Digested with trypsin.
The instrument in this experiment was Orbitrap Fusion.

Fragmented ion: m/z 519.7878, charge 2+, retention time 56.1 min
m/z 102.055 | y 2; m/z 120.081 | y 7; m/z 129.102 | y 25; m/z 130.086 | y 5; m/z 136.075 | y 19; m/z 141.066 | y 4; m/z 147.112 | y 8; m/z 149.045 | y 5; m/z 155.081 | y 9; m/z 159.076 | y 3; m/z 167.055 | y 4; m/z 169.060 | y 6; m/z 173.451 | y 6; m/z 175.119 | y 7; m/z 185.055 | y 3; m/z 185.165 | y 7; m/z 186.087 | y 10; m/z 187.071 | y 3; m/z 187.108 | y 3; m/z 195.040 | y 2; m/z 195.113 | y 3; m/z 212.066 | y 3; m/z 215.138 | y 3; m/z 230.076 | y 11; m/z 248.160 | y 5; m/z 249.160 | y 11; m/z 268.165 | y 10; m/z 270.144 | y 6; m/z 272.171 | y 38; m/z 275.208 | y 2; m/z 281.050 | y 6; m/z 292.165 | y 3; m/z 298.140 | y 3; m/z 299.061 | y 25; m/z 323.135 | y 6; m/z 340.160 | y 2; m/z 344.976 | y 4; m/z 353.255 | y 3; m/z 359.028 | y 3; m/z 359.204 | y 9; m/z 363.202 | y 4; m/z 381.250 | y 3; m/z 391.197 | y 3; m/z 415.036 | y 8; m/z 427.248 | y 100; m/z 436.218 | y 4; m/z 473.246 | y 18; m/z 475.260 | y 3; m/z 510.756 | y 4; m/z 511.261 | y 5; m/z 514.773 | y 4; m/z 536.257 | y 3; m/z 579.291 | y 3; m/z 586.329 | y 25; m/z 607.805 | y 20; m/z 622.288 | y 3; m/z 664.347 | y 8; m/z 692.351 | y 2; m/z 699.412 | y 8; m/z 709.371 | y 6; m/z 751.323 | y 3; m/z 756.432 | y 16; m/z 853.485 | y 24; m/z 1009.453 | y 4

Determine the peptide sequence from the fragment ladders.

The precursor appears at m/z 519.7878 with charge 2+; its neutral mass is 1037.561 Da.

In the y series, reading runs from the C-terminus and begins at water plus a proton (19.018):
y1 175.119: +156.101 = R
y3 359.204: +184.085 = a gap, perhaps P + S
y4 473.246: +114.042 = N
y5 586.329: +113.083 = L/I
y6 699.412: +113.083 = L/I
y7 756.432: +57.020 = G
y8 853.485: +97.053 = P
Remaining mass between the last y ion and MH+: 185.08 = a gap, perhaps A + N, or G + Q

With a proton (1.007) as the starting point, the b ladder from the N-terminus reads:
b2 186.087: +185.080 = a gap, perhaps A + N, or G + Q
b4 340.160: +154.073 = a gap, perhaps G + P

These steps get as far as (185.080 Da)PGLLN(184.085 Da)R, leaving the gaps open. Leu and Ile weigh the same, so both are written L.

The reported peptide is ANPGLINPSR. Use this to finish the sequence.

AN accounts for the 185.080 gap (calc. 185.080).
PS accounts for the 184.085 gap (calc. 184.085).
The whole peptide comes to 1037.562 Da, against 1037.561 measured.

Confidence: high, 99%
Peak annotations:
| m/z | ion |
|---|---|
| 427.248 | y(8) 2+ |
| 586.329 | y(5) |
| 853.485 | y(8) |
| 473.246 | y(4) |
| 756.432 | y(7) |
| 186.087 | b(2) |
| 268.165 | int PGL |
| 359.204 | y(3) |
| 155.081 | int PG |
| 699.412 | y(6) |
| 175.119 | y(1) |
| 323.135 | b(4)-NH3 |
| 169.060 | b(2)-NH3 |
| 436.218 | b(5)-NH3 |
| 381.250 | int PGLI |
| 475.260 | y(9)-H2O 2+ |
| 340.160 | b(4) |